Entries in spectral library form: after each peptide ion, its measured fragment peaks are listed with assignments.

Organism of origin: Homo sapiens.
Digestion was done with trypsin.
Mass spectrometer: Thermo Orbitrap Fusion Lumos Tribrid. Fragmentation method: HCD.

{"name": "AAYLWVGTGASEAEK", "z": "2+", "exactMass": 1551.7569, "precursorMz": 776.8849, "peaks": [[120.080, 0.11], [129.101, 0.21, "y1-H2O"], [132.081, 0.09], [136.075, 1.00, "Y immonium"], [138.054, 0.09], [147.112, 0.26, "y1"], [159.091, 0.27, "W immonium"], [178.276, 0.23], [187.087, 0.09], [230.076, 0.20], [260.138, 0.44], [260.195, 0.22], [261.123, 0.11], [288.133, 0.67, "b3-H2O"], [300.170, 0.09, "int LW"], [302.113, 0.09], [306.144, 0.53, "b3"], [347.192, 0.15, "y3"], [357.213, 0.15], [359.154, 0.11, "int ASEA"], [374.239, 0.51], [403.160, 0.45], [472.181, 0.11], [472.239, 0.20], [489.266, 0.51], [517.203, 0.47], [529.234, 0.09], [563.270, 0.17, "y5"], [585.266, 0.15], [595.244, 0.09], [602.295, 0.17], [630.286, 0.28], [675.339, 0.13], [691.326, 0.22, "y7"], [758.377, 0.09], [759.368, 0.13], [792.369, 0.10, "y8"], [849.393, 0.67, "y9"], [948.460, 0.33, "y10"], [1134.536, 0.15, "y11"]]}
Estimated probability: 99%

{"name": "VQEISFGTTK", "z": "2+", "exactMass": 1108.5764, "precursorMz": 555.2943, "peaks": [[84.044, 0.15, "E-H2O immonium"], [84.080, 0.15, "K-NH3 immonium"], [86.096, 1.00, "L/I immonium"], [110.071, 0.63], [117.102, 0.28], [120.080, 0.48, "F immonium"], [129.102, 0.27, "y1-H2O"], [130.086, 0.14, "y1-NH3"], [136.075, 0.19], [147.112, 0.29, "y1"], [175.119, 0.11], [178.134, 0.12], [178.280, 0.32], [183.112, 0.08], [187.144, 0.19], [194.081, 0.10], [197.128, 0.09], [199.180, 0.09], [207.112, 0.09], [211.107, 0.22, "b2-NH3"], [212.103, 0.09], [223.154, 0.12], [228.134, 0.29, "b2"], [244.165, 0.19], [248.160, 0.14, "y2"], [251.149, 0.11], [260.196, 0.11], [357.177, 0.10, "b3"], [406.230, 0.24, "y4"], [414.156, 0.19], [424.141, 0.12], [442.150, 0.24], [496.756, 0.17, "y9-H2O²⁺"], [527.237, 0.29], [538.296, 0.09], [553.299, 0.20, "y5"], [640.331, 0.41, "y6"], [753.411, 0.19, "y7"], [864.435, 0.08, "y8-H2O"], [882.452, 0.22, "y8"]]}
Estimated probability: 99%

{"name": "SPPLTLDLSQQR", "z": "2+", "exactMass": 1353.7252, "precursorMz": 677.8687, "peaks": [[110.071, 0.08], [120.081, 0.09], [136.076, 0.14], [157.097, 1.00, "a2"], [175.119, 0.12, "y1"], [178.287, 0.05], [183.149, 0.21, "int PL-CO"], [185.092, 0.37, "b2"], [211.144, 0.11, "int PL"], [251.103, 0.45], [258.156, 0.29], [261.159, 0.06], [263.106, 0.07], [264.134, 0.09, "b3-H2O"], [272.172, 0.04], [279.098, 0.17], [282.145, 0.19, "b3"], [286.151, 0.04, "y2-NH3"], [308.199, 0.05, "int PPL"], [312.193, 0.07, "int PLT"], [315.177, 0.06], [333.189, 0.10], [395.229, 0.07, "b4"], [408.141, 0.15], [431.235, 0.05, "y3"], [518.270, 0.15, "y4"], [540.302, 0.05, "int PLTLD"], [576.824, 0.06, "y10-H2O²⁺"], [585.829, 0.06, "y10²⁺"], [631.355, 0.50, "y5"], [634.357, 0.30, "y11²⁺"], [703.324, 0.08], [721.332, 0.11], [746.382, 0.27, "y6"], [816.412, 0.06], [834.417, 0.08], [859.467, 0.24, "y7"], [960.515, 0.43, "y8"], [1073.600, 0.16, "y9"], [1170.652, 0.53, "y10"]]}
Estimated probability: 99%

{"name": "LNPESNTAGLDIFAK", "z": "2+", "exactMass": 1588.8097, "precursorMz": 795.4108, "peaks": [[109.124, 0.12], [116.127, 0.12], [120.080, 0.39, "F immonium"], [121.610, 0.11], [126.055, 0.22], [129.102, 0.14, "y1-H2O"], [129.349, 0.17], [130.086, 0.21, "y1-NH3"], [144.066, 0.16], [147.112, 0.36, "y1"], [149.690, 0.12], [163.549, 0.14], [178.269, 0.39], [178.287, 0.50], [180.239, 0.14], [183.112, 0.36], [194.025, 0.15], [199.107, 0.81, "int PE-CO"], [218.150, 0.32, "y2"], [227.102, 1.00, "int PE"], [228.135, 0.44, "b2"], [229.116, 0.16, "int LD"], [314.133, 0.41, "int PES"], [357.177, 0.29, "int AGLD"], [365.218, 0.53, "y3"], [376.544, 0.19], [478.303, 0.64, "y4"], [593.325, 0.32, "y5"], [595.395, 0.18], [673.331, 0.29, "y13-NH3²⁺"], [681.846, 0.42, "y13²⁺"], [763.436, 0.90, "y7"], [834.467, 0.67, "y8"], [885.394, 0.52], [935.522, 0.29, "y9"], [1136.589, 0.63, "y11"]]}
Estimated probability: 99%

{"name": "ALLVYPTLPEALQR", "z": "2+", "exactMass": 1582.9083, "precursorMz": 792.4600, "peaks": [[101.070, 0.05, "Q immonium"], [108.995, 0.04], [109.468, 0.05], [110.071, 0.18], [120.080, 0.17], [129.102, 0.17], [132.401, 0.05], [136.075, 0.19, "Y immonium"], [141.054, 0.07], [155.070, 0.35], [157.133, 0.27, "a2"], [169.134, 0.06], [175.118, 0.15, "y1"], [178.282, 0.42], [181.096, 0.07, "int PT-H2O"], [182.595, 0.05], [185.128, 0.36, "b2"], [199.107, 0.12, "int PT"], [230.113, 0.12], [253.191, 0.11], [297.661, 0.07], [298.212, 0.55, "b3"], [348.191, 0.11], [397.282, 0.10, "b4"], [447.259, 0.07], [483.172, 0.08], [487.298, 0.12, "y4"], [644.409, 0.14], [647.793, 0.08], [679.330, 0.07], [713.395, 0.43, "y6"], [826.485, 0.12, "y7"], [856.484, 0.19], [927.528, 0.10, "y8"], [1024.580, 1.00, "y9"], [1187.638, 0.24, "y10"]]}
Estimated probability: 99%